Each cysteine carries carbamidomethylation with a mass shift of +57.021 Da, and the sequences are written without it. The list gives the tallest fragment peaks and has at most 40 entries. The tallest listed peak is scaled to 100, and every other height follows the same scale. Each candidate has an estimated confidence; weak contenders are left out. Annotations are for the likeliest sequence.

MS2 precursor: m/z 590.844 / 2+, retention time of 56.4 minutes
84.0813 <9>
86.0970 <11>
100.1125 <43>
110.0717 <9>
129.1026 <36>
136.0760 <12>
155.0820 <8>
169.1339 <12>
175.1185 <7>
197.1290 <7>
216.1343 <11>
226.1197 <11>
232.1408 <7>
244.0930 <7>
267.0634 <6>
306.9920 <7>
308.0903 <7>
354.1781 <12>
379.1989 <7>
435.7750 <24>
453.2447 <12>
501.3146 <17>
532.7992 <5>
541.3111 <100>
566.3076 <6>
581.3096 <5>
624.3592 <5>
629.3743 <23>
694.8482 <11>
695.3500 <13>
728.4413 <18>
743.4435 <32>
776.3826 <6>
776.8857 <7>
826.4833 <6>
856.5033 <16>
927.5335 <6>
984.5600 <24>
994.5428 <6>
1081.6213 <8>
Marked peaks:
y1 +R	175.1185
y2 +G	232.1408
y5 +GIV	501.3146
y6 +Q	629.3743
y7 +V	728.4413
y8 +Q	856.5033
y9 +A	927.5335
y10 +G	984.5600
y11 +P	1081.6213
y11^2+	541.3111
b2 +VP	197.1290
b5 +GAQ	453.2447
y11-NH3^2+	532.7992
a2	169.1339
int(PG)	155.0820
int(PGA)	226.1197
int(PGAQ)	354.1781
int(PGAQVQ)	581.3096
L/I immonium	86.0970
Putative peptide: VPGAQVQGIVGR
Conf.: very high
Modifications: none
Molecular formula: C51H89N17O15
Theoretical neutral mass: 1179.6724 Da
Matched intensity: 53%
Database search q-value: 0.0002
Organism: Ixodes scapularis
Measured neutral mass: 1179.673 Da

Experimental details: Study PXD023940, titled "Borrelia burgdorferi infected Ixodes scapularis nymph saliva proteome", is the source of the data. The sample: organism: Ixodes scapularis; material: saliva. The proteins underwent trypsin digestion. Measurements were performed with Q Exactive as the instrument.